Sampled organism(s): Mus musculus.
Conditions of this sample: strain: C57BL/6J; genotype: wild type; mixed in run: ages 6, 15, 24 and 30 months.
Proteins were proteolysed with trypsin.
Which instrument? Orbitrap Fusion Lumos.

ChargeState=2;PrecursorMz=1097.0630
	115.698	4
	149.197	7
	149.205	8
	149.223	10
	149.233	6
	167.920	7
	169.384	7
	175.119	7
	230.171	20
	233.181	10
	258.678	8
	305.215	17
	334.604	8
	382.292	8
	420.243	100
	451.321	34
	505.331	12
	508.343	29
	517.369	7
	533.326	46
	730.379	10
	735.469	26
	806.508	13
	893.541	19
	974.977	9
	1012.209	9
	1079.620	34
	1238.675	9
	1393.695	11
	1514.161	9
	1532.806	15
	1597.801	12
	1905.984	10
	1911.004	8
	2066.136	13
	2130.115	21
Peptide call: [TMTpro]-DIPNM[Oxidation]FM[Oxidation]DSAGGLGK[TMTpro]
Confidence: secure, 99%
Calculated monoisotopic mass: 2192.1103 Da
Explained intensity: 52%
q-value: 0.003
From protein: Erlin-2 (Erlin2, Q8BFZ9)
Residues: 300-314
Organism: Mus musculus
Precursor neutral mass: 2192.111 Da
Residues whose order the peaks leave open: P3-D8, G11-L13
Fragment assignments:
- b_1, 420.243
- b_2, 533.326
- y_1, 451.321
- y_2, 508.343
- y_5, 735.469
- y_7, 893.541
- cleaved tag, 305.215
- y_6, 806.508
- a_2, 505.331
- y_10-CH4SO, 1238.675